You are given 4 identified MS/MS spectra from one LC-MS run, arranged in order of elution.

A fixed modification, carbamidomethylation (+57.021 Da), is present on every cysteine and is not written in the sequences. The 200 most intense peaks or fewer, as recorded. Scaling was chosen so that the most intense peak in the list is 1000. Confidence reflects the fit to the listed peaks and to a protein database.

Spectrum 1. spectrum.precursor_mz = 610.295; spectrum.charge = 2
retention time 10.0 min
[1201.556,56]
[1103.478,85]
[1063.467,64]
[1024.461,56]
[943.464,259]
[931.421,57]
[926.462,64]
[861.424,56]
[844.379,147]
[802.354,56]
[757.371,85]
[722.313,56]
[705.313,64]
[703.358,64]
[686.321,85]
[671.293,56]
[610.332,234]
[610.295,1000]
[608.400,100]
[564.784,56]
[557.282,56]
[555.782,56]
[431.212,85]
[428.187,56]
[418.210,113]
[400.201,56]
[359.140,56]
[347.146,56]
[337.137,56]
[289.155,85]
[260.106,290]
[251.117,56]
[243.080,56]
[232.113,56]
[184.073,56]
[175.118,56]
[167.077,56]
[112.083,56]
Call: VCVSAERENR - 99%
Protein: Outer dense fiber protein 1 (Odf1, Q61999); Location: 134-143
Interpreted peaks: {"175.12": "y1", "232.11": "a2", "260.11": "b2", "400.20": "y3-H2O", "418.21": "y3", "431.21": "y7++", "557.28": "y4-NH3", "610.30": "prec++", "686.32": "y5-NH3", "703.36": "y5", "757.37": "y6-NH3", "844.38": "y7-NH3", "861.42": "y7", "931.42": "b8", "943.46": "y8-NH3", "1103.48": "y9-NH3"}

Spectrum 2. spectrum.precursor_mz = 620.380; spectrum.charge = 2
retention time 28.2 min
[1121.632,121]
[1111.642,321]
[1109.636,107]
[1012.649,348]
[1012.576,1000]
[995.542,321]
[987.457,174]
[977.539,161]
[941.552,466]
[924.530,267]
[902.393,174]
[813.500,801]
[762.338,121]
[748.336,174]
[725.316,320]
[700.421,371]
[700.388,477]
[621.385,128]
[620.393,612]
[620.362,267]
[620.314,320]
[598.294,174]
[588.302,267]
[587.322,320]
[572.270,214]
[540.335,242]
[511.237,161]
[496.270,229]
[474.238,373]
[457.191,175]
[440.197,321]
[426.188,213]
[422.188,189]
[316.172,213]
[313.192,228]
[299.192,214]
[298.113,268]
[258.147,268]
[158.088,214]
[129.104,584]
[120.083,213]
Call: KVAQILLNGQR - 99%
Protein: Nuclear protein 2 (Nupr2, Q497P3); Location: 76-86
Interpreted peaks: {"158.09": "y1-NH3", "474.24": "y4", "587.32": "y5", "700.42": "y6", "813.50": "y7", "924.53": "y8-NH3", "941.55": "y8", "995.54": "y9-NH3", "1012.58": "y9", "1111.64": "y10"}

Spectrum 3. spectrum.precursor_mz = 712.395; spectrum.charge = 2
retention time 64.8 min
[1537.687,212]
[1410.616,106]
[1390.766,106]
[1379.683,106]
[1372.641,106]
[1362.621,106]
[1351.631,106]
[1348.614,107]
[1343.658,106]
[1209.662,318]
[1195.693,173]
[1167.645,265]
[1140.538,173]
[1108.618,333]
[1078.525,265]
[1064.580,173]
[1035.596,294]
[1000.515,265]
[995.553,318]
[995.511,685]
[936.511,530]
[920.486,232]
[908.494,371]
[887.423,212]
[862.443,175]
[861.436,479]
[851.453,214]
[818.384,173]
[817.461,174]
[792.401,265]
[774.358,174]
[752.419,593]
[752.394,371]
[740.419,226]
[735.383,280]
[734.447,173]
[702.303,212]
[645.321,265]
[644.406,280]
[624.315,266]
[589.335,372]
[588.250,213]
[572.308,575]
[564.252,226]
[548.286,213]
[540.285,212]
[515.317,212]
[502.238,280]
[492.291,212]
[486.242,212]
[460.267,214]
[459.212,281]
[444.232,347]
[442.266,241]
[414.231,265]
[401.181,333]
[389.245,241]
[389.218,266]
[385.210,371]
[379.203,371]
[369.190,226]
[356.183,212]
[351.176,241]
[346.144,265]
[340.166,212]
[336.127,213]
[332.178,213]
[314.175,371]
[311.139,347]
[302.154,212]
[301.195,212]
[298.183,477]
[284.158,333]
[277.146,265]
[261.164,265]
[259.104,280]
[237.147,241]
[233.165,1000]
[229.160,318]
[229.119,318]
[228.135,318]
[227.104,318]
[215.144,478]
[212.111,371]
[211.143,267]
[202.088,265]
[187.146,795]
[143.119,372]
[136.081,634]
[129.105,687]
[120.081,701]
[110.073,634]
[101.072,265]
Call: TLTISGVYPLFGR - 99%
Protein: C2 domain-containing protein 3 (C2cd3, Q52KB6); Location: 1514-1526
Interpreted peaks: {"120.08": "imm F", "187.15": "a2", "379.20": "y3", "492.29": "y4", "572.31": "y5-NH3", "589.34": "y5", "735.38": "y6-NH3", "752.42": "y6", "817.46": "b8-H2O", "908.49": "y8", "995.51": "y9", "1108.62": "y10", "1209.66": "y11"}

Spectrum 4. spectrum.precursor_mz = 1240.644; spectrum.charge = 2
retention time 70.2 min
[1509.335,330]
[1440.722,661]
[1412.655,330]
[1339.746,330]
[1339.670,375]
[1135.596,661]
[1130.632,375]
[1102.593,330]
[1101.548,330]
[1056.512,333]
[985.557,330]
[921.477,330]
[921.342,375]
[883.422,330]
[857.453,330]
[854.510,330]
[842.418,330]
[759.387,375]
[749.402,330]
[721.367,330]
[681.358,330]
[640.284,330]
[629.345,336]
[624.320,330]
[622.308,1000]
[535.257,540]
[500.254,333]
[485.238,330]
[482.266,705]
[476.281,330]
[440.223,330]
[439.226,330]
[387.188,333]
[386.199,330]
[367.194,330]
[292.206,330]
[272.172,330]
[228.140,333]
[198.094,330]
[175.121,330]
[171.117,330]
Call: EVTGLQGGQGLTGFTLSLVSSLCR - 90%
Protein: Spindle and centriole-associated protein 1 (Spice1, Q8C804); Location: 357-380
Interpreted peaks: {"175.12": "y1", "387.19": "b4", "482.27": "b5-H2O", "535.26": "y4", "622.31": "y5", "721.37": "y6", "921.48": "y8", "1135.60": "y10"}

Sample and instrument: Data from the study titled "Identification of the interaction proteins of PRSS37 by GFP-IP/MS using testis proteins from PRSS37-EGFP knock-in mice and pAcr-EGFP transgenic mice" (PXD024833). The sample analysed here came from Mus musculus. Testis lysates immunoprecipitated with anti-GFP mAb magnetic beads; SDS elution, TCA precipitation, reduction/alkylation, trypsin digestion; nanoLC C18 90 min gradient on TripleTOF 5600, IDA mode. Recorded for this sample: material: testis; genotype: pAcr-EGFP transgenic; extract: anti-GFP immunoprecipitation. The proteins underwent trypsin digestion. What were the spectra measured on? TripleTOF 5600.